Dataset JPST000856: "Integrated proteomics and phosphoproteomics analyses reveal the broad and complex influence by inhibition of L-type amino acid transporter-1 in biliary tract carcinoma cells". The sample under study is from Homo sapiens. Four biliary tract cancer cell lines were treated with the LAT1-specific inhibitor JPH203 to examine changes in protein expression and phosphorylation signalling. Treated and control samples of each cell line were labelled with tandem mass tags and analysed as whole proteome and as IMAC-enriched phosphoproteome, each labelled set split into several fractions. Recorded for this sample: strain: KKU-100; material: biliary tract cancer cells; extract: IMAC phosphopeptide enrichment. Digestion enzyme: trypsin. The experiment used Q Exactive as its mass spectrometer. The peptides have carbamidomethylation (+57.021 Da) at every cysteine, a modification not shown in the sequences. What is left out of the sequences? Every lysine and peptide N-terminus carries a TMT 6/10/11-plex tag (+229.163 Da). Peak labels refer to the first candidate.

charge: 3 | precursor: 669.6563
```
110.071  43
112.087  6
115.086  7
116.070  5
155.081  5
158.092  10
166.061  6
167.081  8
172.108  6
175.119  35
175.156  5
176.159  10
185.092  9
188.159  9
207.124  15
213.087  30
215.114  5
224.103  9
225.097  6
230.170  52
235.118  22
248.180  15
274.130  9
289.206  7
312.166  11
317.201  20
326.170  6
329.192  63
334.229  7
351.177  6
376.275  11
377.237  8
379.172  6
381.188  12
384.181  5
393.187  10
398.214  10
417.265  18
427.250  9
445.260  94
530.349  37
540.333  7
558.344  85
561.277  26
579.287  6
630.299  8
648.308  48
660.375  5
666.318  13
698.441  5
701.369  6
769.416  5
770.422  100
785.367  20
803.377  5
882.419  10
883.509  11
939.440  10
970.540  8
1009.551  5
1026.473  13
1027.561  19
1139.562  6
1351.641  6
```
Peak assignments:
ion	m/z
y1 +R	175.12
y3 +PG	329.19
b1 +S	317.20
b2 +Q	445.26
b3 +L	558.34
b5 +PD	770.42
b6 +L	883.51
b7 +S	970.54
b8 +G	1027.56
y1-NH3	158.09
y2-NH3	215.11
y3-NH3	312.17
y4-H3PO4	398.21
y5-H3PO4	561.28
y6-H3PO4	648.31
y7-H3PO4	785.37
y7-H3PO4++	393.19
y8-H3PO4	882.42
y9-H3PO4	939.44
y10-H3PO4	1026.47
y11-H3PO4	1139.56
y13-H3PO4	1351.64
b2-H2O	427.25
b3-H2O	540.33
b8-H2O	1009.55
a1	289.21
a2	417.27
a3	530.35
internal GP	155.08
internal PD-CO	185.09
internal PH-CO	207.12
internal PD	213.09
internal HS	225.10
internal PH	235.12
internal LPD	326.17
internal SGPH	379.17
immonium H	110.07
immonium R-NH3	112.09
whole tag	230.17
Rank 1: SQLPDLSGPHSYS(ph)PGR
ID confidence: probable
Mods: phosphorylation on S13
Theoretical neutral mass: 2005.9462 Da
Matched intensity: 82%
Protein: Ankyrin repeat and LEM domain-containing protein 2 (ANKLE2, Q86XL3)
Organism: Homo sapiens
Order taken from the database: P4-D5, P9-S13, P14-G15